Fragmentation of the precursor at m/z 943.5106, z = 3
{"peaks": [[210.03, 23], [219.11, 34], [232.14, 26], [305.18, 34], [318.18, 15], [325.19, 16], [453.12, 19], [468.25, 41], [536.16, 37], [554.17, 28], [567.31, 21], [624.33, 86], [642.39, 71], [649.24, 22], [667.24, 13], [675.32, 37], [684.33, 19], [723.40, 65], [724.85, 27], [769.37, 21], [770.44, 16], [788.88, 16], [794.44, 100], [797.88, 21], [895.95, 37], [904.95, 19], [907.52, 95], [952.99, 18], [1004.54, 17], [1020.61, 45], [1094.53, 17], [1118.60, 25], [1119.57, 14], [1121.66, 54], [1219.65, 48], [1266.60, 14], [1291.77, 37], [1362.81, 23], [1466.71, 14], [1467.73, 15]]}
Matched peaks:
* 794.44 = y8
* 907.52 = y9
* 624.33 = y6
* 723.40 = y7
* 1121.66 = y11
* 1020.61 = y10
* 468.25 = y4
* 675.32 = b12-H2O++
* 1291.77 = y13
* 895.95 = b17-H2O++
* 305.18 = y3
* 219.11 = b2
* 724.85 = b13-H2O++
* 1362.81 = y14
* 769.37 = b14++
* 797.88 = b15++
* 567.31 = y5
* 904.95 = b17++
* 684.33 = b12++
* 952.99 = b18-NH3++
* 1094.53 = b9
* 788.88 = b15-H2O++
* 318.18 = b3
* 1466.71 = b13
* 1266.60 = b11
Top hit: AFVTDW[Dioxidation]DKVTATVAGLTLLAVGVYSAK
Confidence: moderate, 80%
Precursor neutral mass: 2827.510 Da

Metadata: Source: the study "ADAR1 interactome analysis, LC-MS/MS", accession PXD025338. This one is from Homo sapiens. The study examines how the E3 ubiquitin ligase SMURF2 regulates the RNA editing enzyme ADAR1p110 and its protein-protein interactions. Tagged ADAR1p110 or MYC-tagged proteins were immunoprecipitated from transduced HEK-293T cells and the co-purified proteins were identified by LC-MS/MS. Recorded for this sample: strain: HEK-293T; material: cells. Digested with trypsin. Data were collected with HCD fragmentation on Q Exactive.